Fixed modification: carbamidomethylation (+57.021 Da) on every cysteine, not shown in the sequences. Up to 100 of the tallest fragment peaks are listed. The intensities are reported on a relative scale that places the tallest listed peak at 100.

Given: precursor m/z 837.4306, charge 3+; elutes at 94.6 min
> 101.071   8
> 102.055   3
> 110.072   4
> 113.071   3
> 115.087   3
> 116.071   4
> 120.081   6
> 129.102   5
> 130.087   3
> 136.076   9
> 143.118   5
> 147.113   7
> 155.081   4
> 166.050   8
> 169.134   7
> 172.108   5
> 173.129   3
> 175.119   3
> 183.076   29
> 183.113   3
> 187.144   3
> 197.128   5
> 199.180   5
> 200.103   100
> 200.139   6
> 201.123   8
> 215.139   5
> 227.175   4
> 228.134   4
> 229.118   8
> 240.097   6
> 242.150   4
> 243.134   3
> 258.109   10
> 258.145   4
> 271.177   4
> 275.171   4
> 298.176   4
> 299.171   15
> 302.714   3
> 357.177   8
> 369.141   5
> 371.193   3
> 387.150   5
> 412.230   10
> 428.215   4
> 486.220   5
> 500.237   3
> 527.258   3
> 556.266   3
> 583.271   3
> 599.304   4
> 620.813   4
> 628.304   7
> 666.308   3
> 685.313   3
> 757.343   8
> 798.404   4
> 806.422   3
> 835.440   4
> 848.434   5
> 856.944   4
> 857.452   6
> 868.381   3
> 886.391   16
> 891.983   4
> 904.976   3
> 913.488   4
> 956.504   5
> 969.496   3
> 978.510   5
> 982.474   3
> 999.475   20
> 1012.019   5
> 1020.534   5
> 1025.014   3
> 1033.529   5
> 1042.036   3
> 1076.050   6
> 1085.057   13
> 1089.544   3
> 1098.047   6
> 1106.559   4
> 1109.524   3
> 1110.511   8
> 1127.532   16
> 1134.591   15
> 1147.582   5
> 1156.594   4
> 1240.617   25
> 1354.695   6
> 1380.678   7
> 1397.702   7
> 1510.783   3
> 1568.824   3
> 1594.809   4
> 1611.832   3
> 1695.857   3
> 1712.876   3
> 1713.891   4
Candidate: AQVEQELTTLR[+0.9840]LQLEETDHQK (prob. 0.99)
Mods: citrullination on R11
Monoisotopic mass: 2509.2660 Da
Bonds covered: 18 of 20
From protein: Plectin (PLEC, Q15149)
Residues: 2319-2339
Species: Homo sapiens
Observed mass: 2509.270 Da
Residues the ladder does not order: A1-Q2, Q5-E6
Peak labels:
ion	m/z
imm Q	101.071
imm E	102.055
imm H	110.072
y1-H2O	129.102
y1-NH3	130.087
y1	147.113
a2	172.108
b2-NH3	183.076
internal LT-CO	187.144
internal LT-H2O	197.128
b2	200.103
internal QV-CO	200.139
internal VE-CO	201.123
internal LT	215.139
internal QV	228.134
internal VE	229.118
internal EQ-H2O	240.097
internal LQ	242.150
internal EL	243.134
internal EQ	258.109
y2-NH3	258.145
a3	271.177
y2	275.171
b3	299.171
internal QVE	357.177
internal EQE-H2O	369.141
internal QEL	371.193
internal EQE	387.150
y3	412.230
b4	428.215
internal VEQE	486.220
y8²⁺	500.237
y4	527.258
y10²⁺	620.813
y5	628.304
b6	685.313
y6	757.343
b7	798.404
y13²⁺	806.422
y14-NH3²⁺	848.434
y14²⁺	856.944
y14²⁺+i	857.452
y7-H2O	868.381
y7	886.391
y15-NH3²⁺	904.976
y15²⁺	913.488
y16-NH3²⁺	969.496
y8	999.475
y17-NH3²⁺	1033.529
y17²⁺	1042.036
y18-NH3²⁺	1098.047
y18²⁺	1106.559
y9-H2O	1109.524
y9-NH3	1110.511
y9	1127.532
y19-NH3²⁺	1147.582
y10	1240.617
y11-NH3	1380.678
y11	1397.702
y12	1510.783
y13-NH3	1594.809
y13	1611.832
y14-NH3	1695.857
y14	1712.876
y14+i	1713.891

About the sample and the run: Source species: Homo sapiens. The proteins underwent trypsin digestion. Peptides were fragmented with HCD.